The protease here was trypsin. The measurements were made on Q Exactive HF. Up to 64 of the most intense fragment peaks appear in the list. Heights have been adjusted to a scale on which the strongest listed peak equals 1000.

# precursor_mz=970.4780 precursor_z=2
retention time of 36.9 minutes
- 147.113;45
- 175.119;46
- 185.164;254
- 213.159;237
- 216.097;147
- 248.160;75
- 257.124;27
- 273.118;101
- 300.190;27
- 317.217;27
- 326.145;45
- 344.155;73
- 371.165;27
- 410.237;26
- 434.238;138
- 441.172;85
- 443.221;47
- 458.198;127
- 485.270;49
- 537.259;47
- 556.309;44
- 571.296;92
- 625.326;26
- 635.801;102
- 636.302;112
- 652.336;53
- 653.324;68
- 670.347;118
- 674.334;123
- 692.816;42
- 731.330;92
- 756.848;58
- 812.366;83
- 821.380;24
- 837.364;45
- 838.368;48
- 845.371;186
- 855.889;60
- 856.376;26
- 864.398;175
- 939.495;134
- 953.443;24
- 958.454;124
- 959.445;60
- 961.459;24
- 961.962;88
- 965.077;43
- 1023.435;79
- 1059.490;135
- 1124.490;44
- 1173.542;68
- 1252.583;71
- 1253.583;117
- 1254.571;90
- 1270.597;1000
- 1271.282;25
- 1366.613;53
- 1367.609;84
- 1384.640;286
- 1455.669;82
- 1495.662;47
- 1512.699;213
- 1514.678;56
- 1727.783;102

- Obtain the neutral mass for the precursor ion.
  1938.941 Da; that is (m/z − 1.00728) times 2.

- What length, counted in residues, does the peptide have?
  17 residues.

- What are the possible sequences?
  IVSQGANPNTLNC[+57.0215]HWTK 99%

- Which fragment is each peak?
  147.113  y1
248.160  y2
434.238  y3
571.296  y4
731.330  y5
845.371  y6
958.454  y7
1059.490  y8
1173.542  y9
1270.597  y10
635.801  y10^2+
1384.640  y11
692.816  y11^2+
1455.669  y12
1512.699  y13
756.848  y13^2+
1727.783  y15
864.398  y15^2+
213.159  b2
300.190  b3
485.270  b5
556.309  b6
670.347  b7
1252.583  y10-18
1253.583  y10-17
1366.613  y11-18
1367.609  y11-17
1495.662  y13-17
812.366  y14-17^2+
855.889  y15-17^2+
410.237  b4-18
652.336  b7-18
653.324  b7-17
185.164  a2
961.459  precursor-18^2+
961.962  precursor-17^2+
216.097  internal-SQ
257.124  internal-QGA
273.118  internal-SQG
326.145  internal-NPN
344.155  internal-SQGA
371.165  internal-QGAN
443.221  internal-NTLN
636.302  y10^2+ M+1